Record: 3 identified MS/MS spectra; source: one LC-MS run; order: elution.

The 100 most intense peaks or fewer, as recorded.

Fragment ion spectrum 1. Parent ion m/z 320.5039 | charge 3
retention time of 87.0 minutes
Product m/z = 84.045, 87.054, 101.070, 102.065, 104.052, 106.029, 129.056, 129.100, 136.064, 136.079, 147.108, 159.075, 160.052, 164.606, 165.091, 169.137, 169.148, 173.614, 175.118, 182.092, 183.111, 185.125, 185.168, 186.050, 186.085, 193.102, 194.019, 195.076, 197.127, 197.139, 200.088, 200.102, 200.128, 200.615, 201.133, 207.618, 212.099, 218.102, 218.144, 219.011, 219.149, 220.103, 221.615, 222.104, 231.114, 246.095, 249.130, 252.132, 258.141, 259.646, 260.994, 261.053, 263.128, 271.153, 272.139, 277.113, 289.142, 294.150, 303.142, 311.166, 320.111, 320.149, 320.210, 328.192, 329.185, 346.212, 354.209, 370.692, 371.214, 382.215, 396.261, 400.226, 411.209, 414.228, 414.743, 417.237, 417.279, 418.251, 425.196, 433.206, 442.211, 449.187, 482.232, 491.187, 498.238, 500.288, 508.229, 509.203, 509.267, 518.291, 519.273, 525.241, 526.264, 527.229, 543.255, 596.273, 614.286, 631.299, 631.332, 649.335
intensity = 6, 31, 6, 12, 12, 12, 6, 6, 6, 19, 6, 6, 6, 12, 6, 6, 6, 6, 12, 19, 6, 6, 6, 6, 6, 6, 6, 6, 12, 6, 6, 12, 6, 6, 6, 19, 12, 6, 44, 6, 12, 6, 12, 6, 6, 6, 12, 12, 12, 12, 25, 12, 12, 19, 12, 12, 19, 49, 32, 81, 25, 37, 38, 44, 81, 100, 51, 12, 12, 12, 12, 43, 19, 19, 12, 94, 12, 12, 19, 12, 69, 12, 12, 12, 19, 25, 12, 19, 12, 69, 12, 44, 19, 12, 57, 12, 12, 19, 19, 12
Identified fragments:
147.108 → y1
218.144 → y2
346.212 → y3
173.614 → y3 2+
417.237 → y4
518.291 → y5
259.646 → y5 2+
649.335 → y6
212.099 → b2
311.166 → b3
442.211 → b4
543.255 → b5
614.286 → b6
129.100 → y1-H2O
328.192 → y3-H2O
329.185 → y3-NH3
165.091 → y3-NH3 2+
400.226 → y4-NH3
200.615 → y4-NH3 2+
500.288 → y5-H2O
631.332 → y6-H2O
414.228 → y8-H2O 2+
195.076 → b2-NH3
294.150 → b3-NH3
425.196 → b4-NH3
525.241 → b5-H2O
596.273 → b6-H2O
87.054 → a1
197.127 → internal PV
200.102 → internal AQ
231.114 → internal VM
84.045 → imm. Q-NH3
101.070 → imm. Q
104.052 → imm. M
219.149 → y2 iso1
Peptide: NPVMTAQAK (99%)
Modifications: none; Bond coverage: 7 of 8

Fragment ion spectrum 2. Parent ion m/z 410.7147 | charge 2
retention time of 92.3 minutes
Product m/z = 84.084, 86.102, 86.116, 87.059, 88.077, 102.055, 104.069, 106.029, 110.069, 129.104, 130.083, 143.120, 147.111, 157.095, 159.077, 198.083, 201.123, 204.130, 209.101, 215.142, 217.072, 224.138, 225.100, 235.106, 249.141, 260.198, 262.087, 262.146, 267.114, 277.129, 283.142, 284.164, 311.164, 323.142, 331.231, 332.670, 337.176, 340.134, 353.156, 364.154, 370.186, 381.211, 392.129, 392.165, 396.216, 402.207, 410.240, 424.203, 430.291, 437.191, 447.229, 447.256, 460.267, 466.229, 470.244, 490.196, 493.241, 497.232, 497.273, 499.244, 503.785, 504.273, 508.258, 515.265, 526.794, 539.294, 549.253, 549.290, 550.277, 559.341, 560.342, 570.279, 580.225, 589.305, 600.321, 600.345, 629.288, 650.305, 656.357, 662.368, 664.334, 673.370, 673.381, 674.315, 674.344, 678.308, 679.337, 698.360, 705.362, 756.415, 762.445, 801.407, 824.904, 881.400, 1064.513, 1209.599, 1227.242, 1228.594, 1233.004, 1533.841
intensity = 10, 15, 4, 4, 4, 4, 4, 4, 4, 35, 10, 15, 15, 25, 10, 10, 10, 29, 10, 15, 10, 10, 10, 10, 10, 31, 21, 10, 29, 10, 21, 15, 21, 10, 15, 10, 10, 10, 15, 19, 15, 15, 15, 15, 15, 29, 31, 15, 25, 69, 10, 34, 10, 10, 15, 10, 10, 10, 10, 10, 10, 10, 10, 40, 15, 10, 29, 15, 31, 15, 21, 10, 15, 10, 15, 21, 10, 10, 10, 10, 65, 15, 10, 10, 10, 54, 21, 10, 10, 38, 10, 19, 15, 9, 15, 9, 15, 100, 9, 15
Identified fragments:
147.111 → y1
260.198 → y2
331.231 → y3
430.291 → y4
559.341 → y5
673.381 → y6
262.087 → b2
490.196 → b4
674.315 → b6
129.104 → y1-H2O
130.083 → y1-NH3
656.357 → y6-NH3
198.083 → b2-CH4SO
497.232 → b5-CH4SO
402.207 → prec-NH3 2+
102.055 → imm. E
Peptide: M[Oxidation]NEVALK (90%)
Modifications: oxidation on M1; Bond coverage: 6 of 6

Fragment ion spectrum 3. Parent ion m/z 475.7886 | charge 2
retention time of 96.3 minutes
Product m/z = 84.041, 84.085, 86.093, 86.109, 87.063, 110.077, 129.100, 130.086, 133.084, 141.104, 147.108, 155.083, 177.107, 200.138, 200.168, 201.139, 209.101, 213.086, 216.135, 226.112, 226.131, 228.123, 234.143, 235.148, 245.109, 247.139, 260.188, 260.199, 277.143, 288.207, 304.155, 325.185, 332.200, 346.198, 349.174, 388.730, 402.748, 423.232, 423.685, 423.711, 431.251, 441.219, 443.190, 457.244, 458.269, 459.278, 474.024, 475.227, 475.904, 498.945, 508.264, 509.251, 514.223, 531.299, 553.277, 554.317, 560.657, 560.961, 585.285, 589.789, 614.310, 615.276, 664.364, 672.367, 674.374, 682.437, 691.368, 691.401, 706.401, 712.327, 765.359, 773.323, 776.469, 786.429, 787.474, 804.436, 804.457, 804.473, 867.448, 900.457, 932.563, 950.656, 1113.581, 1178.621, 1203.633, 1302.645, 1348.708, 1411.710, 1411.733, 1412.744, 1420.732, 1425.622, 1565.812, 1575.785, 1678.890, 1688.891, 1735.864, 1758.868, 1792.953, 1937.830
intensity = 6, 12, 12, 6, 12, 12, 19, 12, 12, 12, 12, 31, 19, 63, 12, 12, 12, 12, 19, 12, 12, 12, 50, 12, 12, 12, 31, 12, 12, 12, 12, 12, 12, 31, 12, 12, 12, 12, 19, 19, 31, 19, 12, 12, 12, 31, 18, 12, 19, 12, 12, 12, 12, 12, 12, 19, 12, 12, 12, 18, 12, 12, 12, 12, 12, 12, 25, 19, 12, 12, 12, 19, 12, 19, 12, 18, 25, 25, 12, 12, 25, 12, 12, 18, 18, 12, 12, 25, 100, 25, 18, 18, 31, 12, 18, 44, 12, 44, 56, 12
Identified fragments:
147.108 → y1
260.199 → y2
554.317 → b4
691.368 → b5
346.198 → b5 2+
804.457 → b6
402.748 → b6 2+
129.100 → y1-H2O
130.086 → y1-NH3
277.143 → b2-NH3
674.374 → b5-NH3
786.429 → b6-H2O
776.469 → a6
Peptide: HRLFHLK (90%)
Modifications: none; Bond coverage: 3 of 6

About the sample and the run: Proteins were proteolysed with trypsin.